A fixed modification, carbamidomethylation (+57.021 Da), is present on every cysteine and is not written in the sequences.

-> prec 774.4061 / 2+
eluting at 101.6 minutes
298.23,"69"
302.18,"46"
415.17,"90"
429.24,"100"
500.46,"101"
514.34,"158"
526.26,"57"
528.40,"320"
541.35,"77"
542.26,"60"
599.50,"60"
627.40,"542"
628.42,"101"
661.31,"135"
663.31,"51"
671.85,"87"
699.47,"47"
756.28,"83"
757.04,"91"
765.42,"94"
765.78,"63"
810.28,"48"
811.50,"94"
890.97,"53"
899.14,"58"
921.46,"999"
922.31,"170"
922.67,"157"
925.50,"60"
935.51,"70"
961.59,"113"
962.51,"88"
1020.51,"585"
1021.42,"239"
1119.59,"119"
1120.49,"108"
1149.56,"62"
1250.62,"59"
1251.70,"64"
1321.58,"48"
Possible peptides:
- LIAMVVPDELYER, probability 90%
PTMs: none; Elemental formula: C70H114N16O21S; Calculated monoisotopic mass: 1546.8065 Da; Explained intensity: 68%; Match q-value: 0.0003; Protein match: SAP domain-containing protein (AB1Y20_009436, A0AB34K5P4); Residues: 313-325; Organism: Prymnesium parvum; Observed mass: 1546.798 Da; Residues the ladder does not order: P7-R13
Explained peaks:
298.23,"69" = b3
302.18,"46" = unknown
415.17,"90" = unknown
429.24,"100" = b4
500.46,"101" = a5
514.34,"158" = unknown
526.26,"57" = unknown
528.40,"320" = b5
541.35,"77" = unknown
542.26,"60" = unknown
599.50,"60" = a6
627.40,"542" = b6
628.42,"101" = b6 13C
661.31,"135" = y11(2+)
663.31,"51" = unknown
671.85,"87" = unknown
699.47,"47" = unknown
756.28,"83" = unknown
757.04,"91" = unknown
765.42,"94" = parent-18(2+)
765.78,"63" = unknown
810.28,"48" = unknown
811.50,"94" = a8
890.97,"53" = unknown
899.14,"58" = unknown
921.46,"999" = y7
922.31,"170" = y7 13C
922.67,"157" = unknown
925.50,"60" = unknown
935.51,"70" = unknown
961.59,"113" = unknown
962.51,"88" = unknown
1020.51,"585" = y8
1021.42,"239" = y8 13C
1119.59,"119" = y9
1120.49,"108" = unknown
1149.56,"62" = unknown
1250.62,"59" = y10
1251.70,"64" = unknown
1321.58,"48" = y11

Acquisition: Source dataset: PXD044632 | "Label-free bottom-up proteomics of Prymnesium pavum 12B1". In terms of species, the sample is from Prymnesium parvum. The sample: strain: 12B1; material: lyophilized cell pellet; extract: tryptic peptides (urea/SDS lysate). Protease for the digest: trypsin. These are CID spectra acquired on Orbitrap Fusion. MS2 resolution: low (0.5 m/z tolerance).